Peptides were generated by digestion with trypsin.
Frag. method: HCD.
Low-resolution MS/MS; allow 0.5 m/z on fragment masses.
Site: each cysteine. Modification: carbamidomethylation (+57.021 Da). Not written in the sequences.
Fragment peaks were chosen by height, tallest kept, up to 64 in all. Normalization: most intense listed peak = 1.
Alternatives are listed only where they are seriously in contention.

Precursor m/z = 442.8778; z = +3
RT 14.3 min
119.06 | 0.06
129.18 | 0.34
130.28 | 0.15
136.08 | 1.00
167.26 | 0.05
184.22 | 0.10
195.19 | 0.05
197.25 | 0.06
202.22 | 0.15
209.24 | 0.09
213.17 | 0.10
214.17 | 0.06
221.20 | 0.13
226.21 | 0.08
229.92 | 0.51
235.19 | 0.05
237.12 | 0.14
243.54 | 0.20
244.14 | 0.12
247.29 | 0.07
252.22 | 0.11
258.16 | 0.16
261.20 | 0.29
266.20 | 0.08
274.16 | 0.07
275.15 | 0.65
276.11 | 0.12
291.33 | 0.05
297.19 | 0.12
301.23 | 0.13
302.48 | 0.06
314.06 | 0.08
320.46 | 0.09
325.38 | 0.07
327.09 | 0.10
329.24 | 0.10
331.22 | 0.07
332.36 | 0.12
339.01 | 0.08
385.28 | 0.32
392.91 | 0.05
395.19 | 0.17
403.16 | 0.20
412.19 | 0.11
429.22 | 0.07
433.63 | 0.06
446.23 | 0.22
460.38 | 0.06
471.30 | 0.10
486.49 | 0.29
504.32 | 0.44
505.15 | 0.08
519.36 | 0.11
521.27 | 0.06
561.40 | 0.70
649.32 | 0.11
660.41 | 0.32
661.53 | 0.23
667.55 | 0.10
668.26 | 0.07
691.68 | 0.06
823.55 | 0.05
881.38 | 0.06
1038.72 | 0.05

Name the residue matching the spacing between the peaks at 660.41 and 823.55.
Gap 163.14: tyrosine (Y), residue mass 163.06.

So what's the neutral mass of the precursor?
Evaluating 3 × (m/z − 1.00728) gives 1325.612 Da.

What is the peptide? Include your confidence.
HHQTYVDNANK, high, 99%

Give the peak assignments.
136.08 (immonium Y) | 561.40 (y5) | 275.15 (b2) | 504.32 (b4) | 129.18 (y1-H2O) | 385.28 (b3-H2O) | 660.41 (y6) | 261.20 (y2) | 446.23 (y4) | 403.16 (b3) | 202.22 (b3^2) | 332.36 (y3) | 244.14 (y2-NH3) | 412.19 (y7^2) | 649.32 (b5-H2O) | 505.15 (b4+i) | 429.22 (y4-NH3) | 325.38 (b5-H2O^2) | 247.29 (a2) | 881.38 (b7) | 823.55 (y7)

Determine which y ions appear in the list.
y2, y3, y4, y5, y6 and y7.